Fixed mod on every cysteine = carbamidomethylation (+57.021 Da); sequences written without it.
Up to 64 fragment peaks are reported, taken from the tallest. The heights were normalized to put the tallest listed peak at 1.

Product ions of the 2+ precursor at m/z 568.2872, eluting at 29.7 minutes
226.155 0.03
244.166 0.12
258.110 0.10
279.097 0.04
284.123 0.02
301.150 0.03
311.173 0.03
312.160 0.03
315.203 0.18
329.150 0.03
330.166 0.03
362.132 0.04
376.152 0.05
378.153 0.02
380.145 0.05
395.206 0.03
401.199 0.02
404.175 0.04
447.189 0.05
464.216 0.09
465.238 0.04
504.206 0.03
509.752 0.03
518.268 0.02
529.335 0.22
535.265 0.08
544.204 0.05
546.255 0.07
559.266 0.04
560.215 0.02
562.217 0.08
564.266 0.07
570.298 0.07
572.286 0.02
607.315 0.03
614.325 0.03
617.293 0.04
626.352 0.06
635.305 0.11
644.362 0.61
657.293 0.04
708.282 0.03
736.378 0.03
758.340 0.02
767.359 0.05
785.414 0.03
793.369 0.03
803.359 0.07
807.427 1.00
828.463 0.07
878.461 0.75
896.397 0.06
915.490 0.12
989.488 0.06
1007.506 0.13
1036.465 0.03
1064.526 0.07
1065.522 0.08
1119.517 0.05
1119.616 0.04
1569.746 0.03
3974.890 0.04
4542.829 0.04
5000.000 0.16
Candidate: AGEAYDTLAPK
Confidence: 0.99
Monoisotopic mass: 1134.5557 Da
Mass error: +3.6 ppm
Intensity explained: 64%
Backbone bonds with an ion: 9 of 10
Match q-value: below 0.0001
Precursor neutral mass: 1134.560 Da
Stretches of unproven order: P10-K11
Peak assignments:
| m/z | ion |
|---|---|
| 226.155 | y2-H2O |
| 244.166 | y2 |
| 258.110 | b3 |
| 279.097 | int YD |
| 301.150 | a4 |
| 315.203 | y3 |
| 329.150 | b4 |
| 330.166 | int DTL |
| 380.145 | int YDT |
| 529.335 | y5 |
| 626.352 | y6-H2O |
| 644.362 | y6 |
| 708.282 | b7 |
| 803.359 | b8-H2O |
| 807.427 | y7 |
| 878.461 | y8 |
| 989.488 | y9-H2O |
| 1007.506 | y9 |
| 1064.526 | y10 |
| 1065.522 | y10 isotope |

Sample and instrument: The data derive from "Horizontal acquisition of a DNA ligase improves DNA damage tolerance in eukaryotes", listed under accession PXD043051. The sample material stems from Adineta vaga. Conditions of this sample: material: whole animal soluble protein extract. For digestion, trypsin was used. Instrument used: timsTOF Pro.